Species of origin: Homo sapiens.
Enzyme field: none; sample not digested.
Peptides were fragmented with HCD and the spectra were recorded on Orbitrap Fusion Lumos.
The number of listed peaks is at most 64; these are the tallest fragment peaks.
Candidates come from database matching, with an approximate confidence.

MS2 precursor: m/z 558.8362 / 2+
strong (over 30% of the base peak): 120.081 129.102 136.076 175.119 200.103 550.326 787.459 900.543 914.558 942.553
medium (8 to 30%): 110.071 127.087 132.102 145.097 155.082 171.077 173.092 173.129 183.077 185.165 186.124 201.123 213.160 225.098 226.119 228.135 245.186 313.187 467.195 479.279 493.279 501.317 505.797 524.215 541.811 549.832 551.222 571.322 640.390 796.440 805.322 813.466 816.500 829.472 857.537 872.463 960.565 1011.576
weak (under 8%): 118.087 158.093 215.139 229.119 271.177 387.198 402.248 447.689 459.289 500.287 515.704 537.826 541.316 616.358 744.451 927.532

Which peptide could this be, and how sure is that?
AQIFRVNLR
Assignment confidence: 99%

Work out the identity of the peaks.
y7-NH3 = 900.543 | b2 = 200.103 | y6-NH3 = 787.459 | y1 = 175.119 | a8 = 914.558 | F immonium = 120.081 | b8 = 942.553 | precursor-NH3 2+ = 550.326 | b7 = 829.472 | y5-NH3 = 640.390 | b2-NH3 = 183.077 | y4 = 501.317 | b3 = 313.187 | precursor-H2O 2+ = 549.832 | internal NL = 228.135 | b5 = 616.358 | y3 = 402.248 | y7 2+ = 459.289 | y1-NH3 = 158.093 | y2-NH3 = 271.177

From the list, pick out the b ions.
b2, b3, b5, b7 and b8.

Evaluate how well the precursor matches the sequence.
Theory gives m/z 558.8355; the error is then +1.3 ppm.

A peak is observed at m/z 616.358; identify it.
Identity of m/z 616.358: b5 - the first 5 residues (AQIFR), charge 1+.

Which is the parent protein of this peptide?
HLA class I histocompatibility antigen, alpha chain E (HLA-E, P13747), residues 92 to 100.